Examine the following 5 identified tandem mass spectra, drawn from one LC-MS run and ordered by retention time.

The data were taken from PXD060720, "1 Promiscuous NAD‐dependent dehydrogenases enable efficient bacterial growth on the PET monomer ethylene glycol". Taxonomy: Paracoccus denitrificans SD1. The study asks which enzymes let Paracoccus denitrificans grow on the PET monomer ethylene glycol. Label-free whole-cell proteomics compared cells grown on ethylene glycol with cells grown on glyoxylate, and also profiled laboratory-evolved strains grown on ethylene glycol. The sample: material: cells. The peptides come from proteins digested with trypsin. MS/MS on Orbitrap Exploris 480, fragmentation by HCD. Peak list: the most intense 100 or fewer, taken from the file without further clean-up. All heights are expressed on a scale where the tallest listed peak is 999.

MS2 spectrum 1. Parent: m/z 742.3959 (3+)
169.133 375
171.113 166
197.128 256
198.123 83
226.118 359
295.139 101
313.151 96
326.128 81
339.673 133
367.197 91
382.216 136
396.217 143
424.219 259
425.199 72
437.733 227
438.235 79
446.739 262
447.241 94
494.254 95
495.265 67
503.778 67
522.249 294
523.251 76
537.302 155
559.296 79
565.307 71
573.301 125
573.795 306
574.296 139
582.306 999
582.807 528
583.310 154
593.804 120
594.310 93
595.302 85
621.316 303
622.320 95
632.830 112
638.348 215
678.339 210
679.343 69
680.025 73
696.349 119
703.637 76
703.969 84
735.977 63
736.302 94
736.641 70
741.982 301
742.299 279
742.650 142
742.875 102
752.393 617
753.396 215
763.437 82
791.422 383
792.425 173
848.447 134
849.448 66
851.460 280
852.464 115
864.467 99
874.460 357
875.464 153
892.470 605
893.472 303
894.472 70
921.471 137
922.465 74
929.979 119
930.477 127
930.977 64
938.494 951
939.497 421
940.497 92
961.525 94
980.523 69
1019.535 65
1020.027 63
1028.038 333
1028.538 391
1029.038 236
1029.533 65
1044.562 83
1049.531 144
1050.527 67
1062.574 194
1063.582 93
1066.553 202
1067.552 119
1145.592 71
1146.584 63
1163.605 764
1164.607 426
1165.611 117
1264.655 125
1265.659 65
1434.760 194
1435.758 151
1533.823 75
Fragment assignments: {"169.133": "int(PV-CO)", "171.113": "b2", "197.128": "int(PV)", "198.123": "int(PQ-CO)", "226.118": "int(PQ)", "295.139": "int(PQS-H2O)", "313.151": "int(PQS)", "326.128": "int(MGH)", "367.197": "y3", "396.217": "b8++", "424.219": "y4", "425.199": "int(VMGH)", "522.249": "int(PVMGH)", "523.251": "int(PVMGH) M+1", "537.302": "y5", "573.301": "y11-H2O++", "573.795": "y11-NH3++", "574.296": "y11-NH3++ M+1", "582.306": "y11++", "582.807": "y11++ M+1", "583.310": "y11++ M+2", "621.316": "int(PVMGHV)", "622.320": "int(PVMGHV) M+1", "632.830": "y12++", "638.348": "y6", "752.393": "y7", "753.396": "y7 M+1", "791.422": "b8", "792.425": "b8 M+1", "848.447": "b9", "849.448": "b9 M+1", "851.460": "y8", "852.464": "y8 M+1", "892.470": "b18-H2O++", "921.471": "y9-NH3", "938.494": "y9", "939.497": "y9 M+1", "940.497": "y9 M+2", "961.525": "b10", "1019.535": "y20-NH3++", "1028.038": "y20++", "1028.538": "y20++ M+1", "1029.038": "y20++ M+2", "1029.533": "y20++ M+3", "1044.562": "b11-H2O", "1049.531": "y10-NH3", "1050.527": "y10-NH3 M+1", "1062.574": "b11", "1063.582": "b11 M+1", "1066.553": "y10", "1067.552": "y10 M+1", "1145.592": "y11-H2O", "1163.605": "y11", "1164.607": "y11 M+1", "1165.611": "y11 M+2", "1264.655": "y12", "1265.659": "y12 M+1", "1434.760": "y14", "1435.758": "y14 M+1", "1533.823": "y15"}
Candidate: GIPVMGHVGLTPQSVNTLGGYK
Confidence: 0.99

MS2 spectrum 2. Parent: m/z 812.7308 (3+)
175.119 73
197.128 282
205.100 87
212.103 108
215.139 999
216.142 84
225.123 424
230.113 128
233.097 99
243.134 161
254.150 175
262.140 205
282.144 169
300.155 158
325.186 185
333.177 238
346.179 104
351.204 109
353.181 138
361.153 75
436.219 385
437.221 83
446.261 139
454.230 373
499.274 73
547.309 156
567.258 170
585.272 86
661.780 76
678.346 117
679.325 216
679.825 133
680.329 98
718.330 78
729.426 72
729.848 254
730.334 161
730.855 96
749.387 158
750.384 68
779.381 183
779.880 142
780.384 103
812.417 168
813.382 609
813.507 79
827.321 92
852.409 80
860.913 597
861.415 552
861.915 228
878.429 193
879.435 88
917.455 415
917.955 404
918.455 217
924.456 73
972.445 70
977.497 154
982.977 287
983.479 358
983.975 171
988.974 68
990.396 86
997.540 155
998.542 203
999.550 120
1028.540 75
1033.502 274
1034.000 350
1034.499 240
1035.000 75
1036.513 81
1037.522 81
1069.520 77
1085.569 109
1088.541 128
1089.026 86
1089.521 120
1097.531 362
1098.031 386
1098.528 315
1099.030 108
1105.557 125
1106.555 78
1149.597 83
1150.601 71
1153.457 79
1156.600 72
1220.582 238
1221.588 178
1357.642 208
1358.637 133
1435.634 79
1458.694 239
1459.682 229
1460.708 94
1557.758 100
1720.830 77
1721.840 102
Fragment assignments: {"205.100": "int(TM-CO)", "212.103": "int(GAT-H2O)", "215.139": "a2", "216.142": "a2 M+1", "225.123": "b2-H2O", "230.113": "int(GAT)", "233.097": "int(TM)", "243.134": "b2", "262.140": "y2", "282.144": "b3-H2O", "300.155": "b3", "333.177": "y3", "346.179": "int(TMI)", "353.181": "b4-H2O", "361.153": "int(GATM)", "446.261": "y4", "454.230": "b5-H2O", "547.309": "y5", "585.272": "b6-H2O", "678.346": "y6", "679.325": "y12++", "679.825": "y12++ M+1", "680.329": "y12++ M+2", "729.848": "y13++", "749.387": "y7", "750.384": "y7 M+1", "779.381": "y14++", "779.880": "y14++ M+1", "780.384": "y14++ M+2", "852.409": "y15-NH3++", "860.913": "y15++", "861.415": "y15++ M+1", "861.915": "y15++ M+2", "878.429": "y8", "879.435": "y8 M+1", "917.455": "y16++", "917.955": "y16++ M+1", "918.455": "y16++ M+2", "977.497": "y9", "982.977": "y17++", "983.479": "y17++ M+1", "983.975": "y17++ M+2", "1033.502": "y18++", "1034.000": "y18++ M+1", "1034.499": "y18++ M+2", "1035.000": "y18++ M+3", "1089.026": "y20-NH3++", "1089.521": "y20-NH3++ M+1", "1097.531": "y20++", "1098.031": "y20++ M+1", "1098.528": "y20++ M+2", "1099.030": "y20++ M+3", "1105.557": "y10", "1106.555": "y10 M+1", "1220.582": "y11", "1221.588": "y11 M+1", "1357.642": "y12", "1358.637": "y12 M+1", "1458.694": "y13", "1557.758": "y14", "1720.830": "y15", "1721.840": "y15 M+1"}
Candidate: ELGATMIYVTHDQVEAMTLADK
Confidence: 0.99

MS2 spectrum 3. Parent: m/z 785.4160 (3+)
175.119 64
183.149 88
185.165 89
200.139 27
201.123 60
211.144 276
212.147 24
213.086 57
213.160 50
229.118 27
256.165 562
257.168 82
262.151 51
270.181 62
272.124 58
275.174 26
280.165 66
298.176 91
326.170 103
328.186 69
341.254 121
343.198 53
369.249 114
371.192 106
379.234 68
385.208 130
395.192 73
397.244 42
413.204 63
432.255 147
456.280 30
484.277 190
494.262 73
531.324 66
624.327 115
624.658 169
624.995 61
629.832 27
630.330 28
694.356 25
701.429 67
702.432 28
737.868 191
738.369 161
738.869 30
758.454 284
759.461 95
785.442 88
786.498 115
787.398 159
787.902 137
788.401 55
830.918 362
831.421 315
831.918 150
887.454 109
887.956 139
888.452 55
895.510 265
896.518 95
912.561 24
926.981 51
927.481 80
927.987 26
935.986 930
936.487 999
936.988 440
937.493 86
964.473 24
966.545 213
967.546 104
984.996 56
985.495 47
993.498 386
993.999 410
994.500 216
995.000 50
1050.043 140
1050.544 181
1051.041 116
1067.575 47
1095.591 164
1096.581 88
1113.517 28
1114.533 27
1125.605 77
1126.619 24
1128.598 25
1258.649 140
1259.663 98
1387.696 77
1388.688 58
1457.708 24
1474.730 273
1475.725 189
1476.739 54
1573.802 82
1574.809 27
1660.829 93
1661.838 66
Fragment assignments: {"175.119": "y1", "183.149": "int(PL-CO)", "185.165": "int(VI-CO)", "201.123": "int(LS)", "211.144": "int(PL)", "212.147": "int(PL) M+1", "213.086": "int(DP)", "213.160": "int(VI)", "229.118": "int(ID)", "256.165": "b3", "257.168": "b3 M+1", "262.151": "y2", "270.181": "int(GVI)", "280.165": "int(PLS-H2O)", "298.176": "int(PLS)", "326.170": "int(IDP)", "328.186": "int(VID)", "341.254": "a4", "369.249": "b4", "385.208": "int(GVID)", "397.244": "int(PLSV)", "413.204": "int(DPLS)", "432.255": "y4", "456.280": "a5", "484.277": "b5", "531.324": "y5", "629.832": "y12++", "630.330": "y12++ M+1", "694.356": "y13++", "701.429": "y7", "702.432": "y7 M+1", "737.868": "y14++", "738.369": "y14++ M+1", "738.869": "y14++ M+2", "758.454": "y8", "759.461": "y8 M+1", "787.398": "y15++", "787.902": "y15++ M+1", "788.401": "y15++ M+2", "830.918": "y16++", "831.421": "y16++ M+1", "831.918": "y16++ M+2", "887.454": "y17++", "887.956": "y17++ M+1", "888.452": "y17++ M+2", "895.510": "y9", "896.518": "y9 M+1", "926.981": "y18-H2O++", "927.481": "y18-NH3++", "927.987": "y18-NH3++ M+1", "935.986": "y18++", "936.487": "y18++ M+1", "936.988": "y18++ M+2", "937.493": "y18++ M+3", "966.545": "y10", "967.546": "y10 M+1", "984.996": "y19-NH3++", "985.495": "y19-NH3++ M+1", "993.498": "y19++", "993.999": "y19++ M+1", "994.500": "y19++ M+2", "995.000": "y19++ M+3", "1050.043": "y20++", "1050.544": "y20++ M+1", "1051.041": "y20++ M+2", "1095.591": "y11", "1096.581": "b11", "1258.649": "y12", "1259.663": "y12 M+1", "1387.696": "y13", "1388.688": "y13 M+1", "1457.708": "y14-NH3", "1474.730": "y14", "1475.725": "y14 M+1", "1476.739": "y14 M+2", "1573.802": "y15", "1574.809": "y15 M+1", "1660.829": "y16", "1661.838": "y16 M+1"}
Candidate: VGVIDPLSVSEYEAHGGLVGLSR
Confidence: 0.99

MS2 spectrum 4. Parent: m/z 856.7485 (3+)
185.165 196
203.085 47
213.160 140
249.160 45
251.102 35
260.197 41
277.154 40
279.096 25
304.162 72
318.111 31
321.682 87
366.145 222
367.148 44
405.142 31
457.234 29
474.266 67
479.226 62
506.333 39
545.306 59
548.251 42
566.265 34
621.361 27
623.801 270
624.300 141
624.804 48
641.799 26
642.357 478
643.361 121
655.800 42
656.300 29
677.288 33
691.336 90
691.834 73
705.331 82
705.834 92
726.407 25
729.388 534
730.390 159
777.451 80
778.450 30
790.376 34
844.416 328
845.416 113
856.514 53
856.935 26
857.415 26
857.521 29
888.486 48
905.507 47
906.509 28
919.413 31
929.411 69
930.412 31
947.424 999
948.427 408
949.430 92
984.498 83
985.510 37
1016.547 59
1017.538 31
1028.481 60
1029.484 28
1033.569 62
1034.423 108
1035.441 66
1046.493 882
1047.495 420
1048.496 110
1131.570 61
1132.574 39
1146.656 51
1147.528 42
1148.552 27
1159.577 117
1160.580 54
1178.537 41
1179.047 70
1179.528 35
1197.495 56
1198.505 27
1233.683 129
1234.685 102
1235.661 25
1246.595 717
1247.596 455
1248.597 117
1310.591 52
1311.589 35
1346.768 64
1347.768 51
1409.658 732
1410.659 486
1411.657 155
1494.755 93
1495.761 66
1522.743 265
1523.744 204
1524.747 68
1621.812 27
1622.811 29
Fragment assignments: {"185.165": "a2", "203.085": "int(VC)", "213.160": "b2", "249.160": "int(YI-CO)", "251.102": "int(DY-CO)", "277.154": "int(YI)", "279.096": "int(DY)", "304.162": "y2", "318.111": "int(VCD)", "321.682": "y6++", "405.142": "int(VCDS)", "457.234": "b4", "474.266": "y4", "545.306": "y5", "623.801": "b10++", "624.300": "b10++ M+1", "624.804": "b10++ M+2", "642.357": "y6", "643.361": "y6 M+1", "705.331": "b11++", "705.834": "b11++ M+1", "726.407": "b6", "729.388": "y7", "730.390": "y7 M+1", "844.416": "y8", "845.416": "y8 M+1", "929.411": "y9-H2O", "930.412": "y9-H2O M+1", "947.424": "y9", "948.427": "y9 M+1", "949.430": "y9 M+2", "984.498": "b8", "985.510": "b8 M+1", "1028.481": "y10-H2O", "1029.484": "y10-H2O M+1", "1046.493": "y10", "1047.495": "y10 M+1", "1048.496": "y10 M+2", "1131.570": "b9", "1132.574": "b9 M+1", "1159.577": "y11", "1160.580": "y11 M+1", "1178.537": "y20++", "1179.047": "y20++ M+1", "1246.595": "b10", "1247.596": "b10 M+1", "1248.597": "b10 M+2", "1409.658": "b11", "1410.659": "b11 M+1", "1411.657": "b11 M+2", "1494.755": "a12", "1495.761": "a12 M+1", "1522.743": "b12", "1523.744": "b12 M+1", "1524.747": "b12 M+2", "1621.812": "b13", "1622.811": "b13 M+1"}
Candidate: VLDELREEFDYIVCDSPAGIER
Confidence: 0.90

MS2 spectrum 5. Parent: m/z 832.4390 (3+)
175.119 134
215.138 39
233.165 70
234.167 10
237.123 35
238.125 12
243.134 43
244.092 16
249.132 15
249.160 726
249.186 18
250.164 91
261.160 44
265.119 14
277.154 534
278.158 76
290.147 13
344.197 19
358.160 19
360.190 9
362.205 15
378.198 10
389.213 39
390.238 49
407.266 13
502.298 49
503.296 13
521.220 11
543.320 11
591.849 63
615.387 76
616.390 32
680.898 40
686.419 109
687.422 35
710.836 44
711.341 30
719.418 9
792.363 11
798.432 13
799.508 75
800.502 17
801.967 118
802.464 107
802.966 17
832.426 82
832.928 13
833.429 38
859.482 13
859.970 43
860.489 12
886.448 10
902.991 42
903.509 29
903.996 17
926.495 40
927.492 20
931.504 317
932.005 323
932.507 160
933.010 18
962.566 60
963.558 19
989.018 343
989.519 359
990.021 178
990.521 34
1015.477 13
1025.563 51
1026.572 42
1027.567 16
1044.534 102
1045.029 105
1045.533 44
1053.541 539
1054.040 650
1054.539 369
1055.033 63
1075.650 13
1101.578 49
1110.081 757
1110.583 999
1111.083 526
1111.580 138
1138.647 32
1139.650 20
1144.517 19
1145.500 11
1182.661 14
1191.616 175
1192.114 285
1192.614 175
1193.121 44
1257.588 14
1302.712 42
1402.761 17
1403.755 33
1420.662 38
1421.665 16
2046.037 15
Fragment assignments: {"175.119": "y1", "215.138": "int(IE-CO)", "243.134": "int(IE)", "249.160": "a2", "250.164": "a2 M+1", "277.154": "b2", "278.158": "b2 M+1", "290.147": "y2", "358.160": "int(IED)", "389.213": "y3", "390.238": "b3", "502.298": "y4", "521.220": "int(YIED)", "615.387": "y5", "616.390": "y5 M+1", "680.898": "y11++", "686.419": "y6", "687.422": "y6 M+1", "710.836": "b12++", "711.341": "b12++ M+1", "799.508": "y7", "801.967": "y13++", "802.464": "y13++ M+1", "802.966": "y13++ M+2", "859.482": "y14++", "902.991": "y15++", "931.504": "y16++", "932.005": "y16++ M+1", "932.507": "y16++ M+2", "933.010": "y16++ M+3", "962.566": "y8", "989.018": "y17++", "989.519": "y17++ M+1", "990.021": "y17++ M+2", "990.521": "y17++ M+3", "1044.534": "y18-H2O++", "1045.029": "y18-H2O++ M+1", "1045.533": "y18-H2O++ M+2", "1053.541": "y18++", "1054.040": "y18++ M+1", "1054.539": "y18++ M+2", "1055.033": "y18++ M+3", "1075.650": "y9", "1101.578": "y19-NH3++", "1110.081": "y19++", "1110.583": "y19++ M+1", "1111.083": "y19++ M+2", "1111.580": "y19++ M+3", "1191.616": "y20++", "1192.114": "y20++ M+1", "1192.614": "y20++ M+2", "1193.121": "y20++ M+3", "1420.662": "b12", "1421.665": "b12 M+1"}
Candidate: IYIEDGSDIERELYLALLVDR
Confidence: 0.99
Looks chimeric with: FLTYLVQDYLFLK (2+, m/z 831.96): b2 261.160, b3 362.205, y3 407.266, y7 926.495, y8 1025.563, y9 1138.647, y11 1402.761